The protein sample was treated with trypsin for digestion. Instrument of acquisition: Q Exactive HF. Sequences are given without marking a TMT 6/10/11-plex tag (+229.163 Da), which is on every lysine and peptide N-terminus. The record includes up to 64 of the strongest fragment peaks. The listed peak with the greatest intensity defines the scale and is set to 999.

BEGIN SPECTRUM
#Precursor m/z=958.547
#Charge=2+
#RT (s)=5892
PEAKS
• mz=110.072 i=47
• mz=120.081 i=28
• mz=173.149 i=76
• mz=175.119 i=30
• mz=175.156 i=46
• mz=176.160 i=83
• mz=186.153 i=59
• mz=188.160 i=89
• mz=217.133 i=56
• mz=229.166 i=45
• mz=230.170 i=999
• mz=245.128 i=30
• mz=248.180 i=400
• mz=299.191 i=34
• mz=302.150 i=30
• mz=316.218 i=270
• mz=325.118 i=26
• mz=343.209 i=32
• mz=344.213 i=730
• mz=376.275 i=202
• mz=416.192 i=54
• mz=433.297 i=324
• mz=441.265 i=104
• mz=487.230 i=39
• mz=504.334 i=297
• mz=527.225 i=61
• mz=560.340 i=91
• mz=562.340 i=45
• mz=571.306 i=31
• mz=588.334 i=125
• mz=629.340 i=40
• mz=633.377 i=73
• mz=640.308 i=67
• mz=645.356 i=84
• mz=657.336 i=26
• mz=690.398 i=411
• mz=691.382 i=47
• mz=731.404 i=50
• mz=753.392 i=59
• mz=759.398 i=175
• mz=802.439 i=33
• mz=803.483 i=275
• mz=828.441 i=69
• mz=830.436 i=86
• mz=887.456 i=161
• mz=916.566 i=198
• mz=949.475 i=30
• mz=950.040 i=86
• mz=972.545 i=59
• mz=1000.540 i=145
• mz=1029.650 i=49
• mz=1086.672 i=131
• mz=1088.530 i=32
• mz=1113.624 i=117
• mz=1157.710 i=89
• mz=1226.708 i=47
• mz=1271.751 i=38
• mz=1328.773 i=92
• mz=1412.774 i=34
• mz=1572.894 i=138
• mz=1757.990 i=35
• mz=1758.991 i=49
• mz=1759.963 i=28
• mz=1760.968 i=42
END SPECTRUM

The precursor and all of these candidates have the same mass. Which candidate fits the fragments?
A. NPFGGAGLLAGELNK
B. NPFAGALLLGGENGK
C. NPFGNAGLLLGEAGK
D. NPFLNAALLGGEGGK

C (NPFGNAGLLLGEAGK). Matched b and y ion counts: 10 for A, 7 for B, 24 for C and 7 for D.

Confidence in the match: almost certain, 99%
Explained peaks: imm(F) = 120.081, internal PF-CO = 217.133, tag ion = 230.170, internal PF = 245.128, internal PFG = 302.150, a1 = 316.218, b1 = 344.213, y1 = 376.275, internal PFGN = 416.192, y2 = 433.297, b2 = 441.265, internal PFGNA = 487.230, y3 = 504.334, a3 = 560.340, b3-NH3 = 571.306, b3 = 588.334, y4 = 633.377, b4 = 645.356, y5 = 690.398, a5 = 731.404, b5 = 759.398, a6 = 802.439, y6 = 803.483, b6 = 830.436, b7 = 887.456, y7 = 916.566, parent-NH3²⁺ = 950.040, a8 = 972.545, b8 = 1000.540, y8 = 1029.650, y9 = 1086.672, b9 = 1113.624, y10 = 1157.710, b10 = 1226.708, y11 = 1271.751, y12 = 1328.773, b12 = 1412.774, y14 = 1572.894